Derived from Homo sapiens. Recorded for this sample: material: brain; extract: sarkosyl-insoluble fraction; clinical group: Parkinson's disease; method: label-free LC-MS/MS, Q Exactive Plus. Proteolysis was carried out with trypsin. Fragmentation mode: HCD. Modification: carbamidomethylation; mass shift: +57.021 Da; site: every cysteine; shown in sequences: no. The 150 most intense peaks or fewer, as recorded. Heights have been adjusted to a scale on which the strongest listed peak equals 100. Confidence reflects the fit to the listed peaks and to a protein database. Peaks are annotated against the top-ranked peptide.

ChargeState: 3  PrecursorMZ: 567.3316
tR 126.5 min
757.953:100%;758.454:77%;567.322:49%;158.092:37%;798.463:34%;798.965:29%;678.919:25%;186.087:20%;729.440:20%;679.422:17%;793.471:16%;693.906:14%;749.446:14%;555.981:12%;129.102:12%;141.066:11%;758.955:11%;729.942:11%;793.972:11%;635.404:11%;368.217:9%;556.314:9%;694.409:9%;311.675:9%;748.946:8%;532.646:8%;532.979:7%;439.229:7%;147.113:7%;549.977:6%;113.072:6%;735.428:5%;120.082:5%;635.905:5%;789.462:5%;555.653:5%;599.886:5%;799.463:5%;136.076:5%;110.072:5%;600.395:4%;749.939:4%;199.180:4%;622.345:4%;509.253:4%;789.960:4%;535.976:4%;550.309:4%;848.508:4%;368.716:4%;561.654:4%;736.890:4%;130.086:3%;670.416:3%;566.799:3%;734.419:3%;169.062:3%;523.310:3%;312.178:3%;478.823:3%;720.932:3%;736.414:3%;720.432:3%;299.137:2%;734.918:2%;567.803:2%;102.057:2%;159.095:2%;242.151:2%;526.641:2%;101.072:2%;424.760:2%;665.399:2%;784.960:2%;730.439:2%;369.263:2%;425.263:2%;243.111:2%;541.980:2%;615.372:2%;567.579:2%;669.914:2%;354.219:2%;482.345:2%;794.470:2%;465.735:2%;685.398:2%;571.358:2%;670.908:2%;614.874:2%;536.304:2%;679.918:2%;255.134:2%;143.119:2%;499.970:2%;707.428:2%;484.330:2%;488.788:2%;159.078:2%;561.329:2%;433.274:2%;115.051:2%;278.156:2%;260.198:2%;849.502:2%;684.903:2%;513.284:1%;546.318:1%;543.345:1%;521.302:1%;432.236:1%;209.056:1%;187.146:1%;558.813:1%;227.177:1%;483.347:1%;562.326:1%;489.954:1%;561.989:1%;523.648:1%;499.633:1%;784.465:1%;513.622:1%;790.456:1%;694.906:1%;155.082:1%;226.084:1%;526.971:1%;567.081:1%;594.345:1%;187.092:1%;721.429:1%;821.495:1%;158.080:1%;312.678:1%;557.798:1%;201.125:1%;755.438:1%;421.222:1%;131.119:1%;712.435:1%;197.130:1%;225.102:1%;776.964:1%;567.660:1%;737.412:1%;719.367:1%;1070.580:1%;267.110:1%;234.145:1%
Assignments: 147.113 y1 +K, 260.198 y2 +I, 478.823 y8++, 543.345 y9++ +E, 599.886 y10++ +L, 635.404 y11++ +A, 678.919 y12++ +S, 729.440 y13++ +T, 757.953 y14++ +G, 793.471 y15++ +A, 186.087 b2 +NA, 243.111 b3 +G, 129.102 y1-H2O, 130.086 y1-NH3, 571.358 y5-NH3, 669.914 y12-H2O++, 670.416 y12-NH3++, 720.432 y13-H2O++, 720.932 y13-NH3++, 748.946 y14-H2O++, 749.446 y14-NH3++, 784.465 y15-H2O++, 784.960 y15-NH3++, 169.062 b2-NH3, 225.102 b3-H2O, 226.084 b3-NH3, 158.092 a2, 561.329 parent-H2O+++, 561.654 parent-NH3+++, 141.066 GT-H2O internal, 159.078 GT internal, 369.263 VLR internal, 102.057 imm E, 159.095 a2 isotope, 187.092 b2 isotope, 561.989 parent-NH3+++ isotope, 562.326 parent-NH3+++ 2nd isotope, 635.905 y11++ isotope, 679.422 y12++ isotope, 679.918 y12++ 2nd isotope, 721.429 y13-NH3++ isotope, 729.942 y13++ isotope, 730.439 y13++ 2nd isotope, 758.454 y14++ isotope, 758.955 y14++ 2nd isotope, 793.972 y15++ isotope, 794.470 y15++ 2nd isotope
Putative peptide: NAGTSALEVLRRATIK
Chance of being right: 99%
Mods: none; Chemical formula: C72H130N24O23; Precursor error: -0.6 ppm; Bonds covered: 10 of 15; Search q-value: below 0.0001; Taxon: Homo sapiens; Precursor neutral mass: 1698.973 Da; Order not shown by the fragments: V9-T14